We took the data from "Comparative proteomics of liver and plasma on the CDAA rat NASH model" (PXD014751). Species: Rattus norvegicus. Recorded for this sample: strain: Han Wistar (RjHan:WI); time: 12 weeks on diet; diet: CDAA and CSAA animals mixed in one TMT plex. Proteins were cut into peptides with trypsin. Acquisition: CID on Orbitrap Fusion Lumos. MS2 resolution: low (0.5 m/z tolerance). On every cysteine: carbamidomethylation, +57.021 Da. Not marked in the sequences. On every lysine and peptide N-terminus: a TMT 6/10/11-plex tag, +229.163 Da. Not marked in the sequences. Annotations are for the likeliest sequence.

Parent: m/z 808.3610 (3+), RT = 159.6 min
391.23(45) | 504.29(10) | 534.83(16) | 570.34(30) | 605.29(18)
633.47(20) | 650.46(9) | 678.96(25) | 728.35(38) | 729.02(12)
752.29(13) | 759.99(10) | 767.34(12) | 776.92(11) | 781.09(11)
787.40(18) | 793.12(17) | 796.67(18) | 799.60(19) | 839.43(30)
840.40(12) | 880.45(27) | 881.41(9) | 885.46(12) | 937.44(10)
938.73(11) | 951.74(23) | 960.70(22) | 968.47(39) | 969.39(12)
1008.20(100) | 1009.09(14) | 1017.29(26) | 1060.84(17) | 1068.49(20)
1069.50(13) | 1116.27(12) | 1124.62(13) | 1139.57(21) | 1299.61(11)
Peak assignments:
ion	m/z
y3 +SER	391.23
y4 +L	504.29
y5 +T	605.29
y6 +M(ox)	752.29
y7 +S	839.43
y8 +E	968.47
y10 +GV	1124.62
b5	767.34
b6 +I	880.45
b7 +G	937.44
b8 +M	1068.49
b9 +A	1139.57
b9^2+	570.34
b10 +C	1299.61
b10^2+	650.46
b11^2+ +G	678.96
b12^2+ +V	728.35
b13^2+ +E	793.12
b16^2+ +SM(ox)T	960.70
b17^2+ +L	1017.29
b18^2+ +S	1060.84
b17-18^2+	1008.20
y7 isotope	840.40
b6 isotope	881.41
y8 isotope	969.39
b8 isotope	1069.50
First choice: N(deam)GSYDIGMACGVESM(ox)TLSER - 0.95
Modified residues: deamidation on N1 and oxidation on M15
Molecular formula: C95[13C]4H160N25[15N]O38S3
Theoretical neutral mass: 2422.0654 Da
Mass error: -1.7 ppm
Matched intensity: 74%
Cleavages seen: 14 of 19
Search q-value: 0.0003
Observed mass: 2422.061 Da
Order taken from the database: N1-D5, E19-R20